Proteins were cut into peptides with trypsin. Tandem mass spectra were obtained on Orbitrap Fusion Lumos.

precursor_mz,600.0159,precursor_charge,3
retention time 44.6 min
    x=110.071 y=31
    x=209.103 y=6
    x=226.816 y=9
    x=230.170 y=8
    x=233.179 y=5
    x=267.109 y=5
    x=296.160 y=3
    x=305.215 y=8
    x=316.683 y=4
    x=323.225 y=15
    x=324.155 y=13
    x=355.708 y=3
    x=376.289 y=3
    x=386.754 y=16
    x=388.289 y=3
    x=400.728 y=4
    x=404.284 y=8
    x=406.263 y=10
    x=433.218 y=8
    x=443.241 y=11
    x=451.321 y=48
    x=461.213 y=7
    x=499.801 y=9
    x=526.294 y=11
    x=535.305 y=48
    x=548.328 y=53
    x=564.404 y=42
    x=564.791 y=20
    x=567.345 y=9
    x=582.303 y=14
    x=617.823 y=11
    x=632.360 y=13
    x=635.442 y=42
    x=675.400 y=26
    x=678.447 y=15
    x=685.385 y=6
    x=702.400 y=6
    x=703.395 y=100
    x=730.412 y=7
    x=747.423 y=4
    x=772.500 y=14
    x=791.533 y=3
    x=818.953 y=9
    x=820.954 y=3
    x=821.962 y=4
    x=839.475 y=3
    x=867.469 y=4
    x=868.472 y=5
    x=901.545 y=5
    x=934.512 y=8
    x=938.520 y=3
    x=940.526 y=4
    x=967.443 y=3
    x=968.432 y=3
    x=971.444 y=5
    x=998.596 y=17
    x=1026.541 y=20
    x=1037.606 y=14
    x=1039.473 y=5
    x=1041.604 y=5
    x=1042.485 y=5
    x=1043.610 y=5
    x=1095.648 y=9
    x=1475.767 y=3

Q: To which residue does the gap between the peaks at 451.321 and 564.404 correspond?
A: Peak-to-peak difference 113.083; matches leucine or isoleucine (L/I), residue mass 113.084.

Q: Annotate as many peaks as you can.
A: H immonium = 110.071 | int(HA) = 209.103 | int(EH) = 267.109 | cleaved tag = 305.215 | int(PPE) = 324.155 | y4 2+ = 386.754 | b1 = 406.263 | y1 = 451.321 | int(PPEH) = 461.213 | y6 2+ = 499.801 | b2 = 535.305 | y7 2+ = 548.328 | y2 = 564.404 | b8 2+ = 582.303 | b9 2+ = 617.823 | b3 = 632.360 | y3 = 635.442 | a4 = 675.400 | b4-H2O = 685.385 | b4 = 703.395 | y4 = 772.500 | y5 = 901.545 | y6 = 998.596 | b7 = 1026.541 | y7 = 1095.648

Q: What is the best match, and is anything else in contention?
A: [TMTpro]-TEPAPPEHAIK[TMTpro] (almost certain)

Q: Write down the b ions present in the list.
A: b1, b2, b3, b4, b7, b8 and b9.

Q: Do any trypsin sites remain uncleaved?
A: Count: 0.

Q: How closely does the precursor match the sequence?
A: Calc. m/z 600.0167, error -1.3 ppm.